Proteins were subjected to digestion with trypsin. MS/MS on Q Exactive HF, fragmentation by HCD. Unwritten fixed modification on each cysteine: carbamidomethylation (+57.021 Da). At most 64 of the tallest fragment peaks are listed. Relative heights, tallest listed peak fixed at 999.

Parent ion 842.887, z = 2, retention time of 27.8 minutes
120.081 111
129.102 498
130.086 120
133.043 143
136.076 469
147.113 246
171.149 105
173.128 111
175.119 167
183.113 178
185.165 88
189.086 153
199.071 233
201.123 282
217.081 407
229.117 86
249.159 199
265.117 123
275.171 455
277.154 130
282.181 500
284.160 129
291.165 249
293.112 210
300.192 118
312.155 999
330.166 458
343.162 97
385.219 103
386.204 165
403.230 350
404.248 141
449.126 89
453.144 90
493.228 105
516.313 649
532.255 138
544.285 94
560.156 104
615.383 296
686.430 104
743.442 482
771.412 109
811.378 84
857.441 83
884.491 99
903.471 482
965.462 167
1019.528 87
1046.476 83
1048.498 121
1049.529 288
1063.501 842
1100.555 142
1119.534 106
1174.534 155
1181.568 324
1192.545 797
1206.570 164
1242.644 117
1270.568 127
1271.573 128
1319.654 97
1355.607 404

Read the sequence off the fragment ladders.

Precursor record: m/z 842.887 | charge 2+ | neutral mass 1683.759 Da.

y series read C-terminus first; origin at water plus a proton (19.018):
y1 147.113: +128.095 = K
y 275.171: +128.058 = possibly Q, or A + G (order not shown)
y 403.230: +128.059 = Q
y 516.313: +113.083 = L/I
y 615.383: +99.070 = V
y 743.442: +128.059 = possibly Q, or A + G (order not shown)
y 903.471: +160.029 = C(+57.02)
y 1063.501: +160.030 = C(+57.02)
y 1192.545: +129.044 = E
y 1355.607: +163.062 = Y
Last y ion to MH+: 329.16 = a gap, left open

Starting from a proton (1.007), the b series reads from the N-terminus:
b2 217.081: +216.074 = possibly D + T, or E + S (order not shown)
b3 330.166: +113.085 = L/I
b4 493.228: +163.062 = Y

Putting the steps together: <gap 216.074>LYECC<gap 128.059>VLQ<gap 128.058>K. This is not a full sequence. Read L as L or I.

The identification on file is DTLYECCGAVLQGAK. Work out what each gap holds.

The gap of 216.074 is DT, calculated 216.075.
The gap of 128.059 is GA, calculated 128.059.
The gap of 128.058 is GA, calculated 128.059.
Peptide mass: 1683.760 Da (calculated).

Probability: 0.99
Matched peaks: y1-H2O (129.10); y1-NH3 (130.09); C(cam) immonium (133.04); Y immonium (136.08); y1 (147.11); a2 (189.09); b2-H2O (199.07); y2-NH3 (201.12); b2 (217.08); internal LY-CO (249.16); internal YE-CO (265.12); y3 (275.17); internal LY (277.15); internal YE (293.11); b3-H2O (312.16); b3 (330.17); y4-H2O (385.22); y4-NH3 (386.20); y4 (403.23); internal CCGA (449.13); internal YEC (453.14); b4 (493.23); y5 (516.31); y10++ (532.26); y6 (615.38); y8 (743.44); y9 (903.47); y10-NH3 (1046.48); y10 (1063.50); y11-H2O (1174.53); y11 (1192.55); y12 (1355.61)